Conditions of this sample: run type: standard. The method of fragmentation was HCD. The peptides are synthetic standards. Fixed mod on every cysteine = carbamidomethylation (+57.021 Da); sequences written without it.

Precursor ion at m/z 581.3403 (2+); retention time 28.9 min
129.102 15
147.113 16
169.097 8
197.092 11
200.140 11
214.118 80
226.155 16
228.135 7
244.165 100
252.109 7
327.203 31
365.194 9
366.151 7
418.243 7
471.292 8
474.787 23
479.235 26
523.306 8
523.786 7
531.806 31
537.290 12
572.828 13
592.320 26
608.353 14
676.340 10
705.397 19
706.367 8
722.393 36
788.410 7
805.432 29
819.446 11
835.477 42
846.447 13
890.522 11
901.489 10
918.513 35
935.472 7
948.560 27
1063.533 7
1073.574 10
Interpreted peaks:
147.113: y1 +K
244.165: y2 +P
471.292: y4 +NI
608.353: y5 +H
722.393: y6 +N
835.477: y7 +L
418.243: y7^2+
948.560: y8 +L
474.787: y8^2+
531.806: y9^2+ +N
214.118: b2 +VN
327.203: b3 +L
805.432: b7
918.513: b8 +I
129.102: y1-H2O
226.155: y2-H2O
197.092: b2-NH3
788.410: b7-NH3
901.489: b8-NH3
890.522: a8
572.828: precursor-NH3^2+
200.140: internal-NL-CO
228.135: internal-NL
252.109: internal-NH
365.194: internal-LNH
366.151: internal-NHN
479.235: internal-LNHN
Call: VNLLNHNIPK
How sure: confident, 99%
Formula: C52H88N16O14
Monoisotopic mass: 1160.6666 Da
Matched intensity: 81%
Cleavages seen: 9 of 9
Observed mass: 1160.666 Da
Residues whose order the peaks leave open: none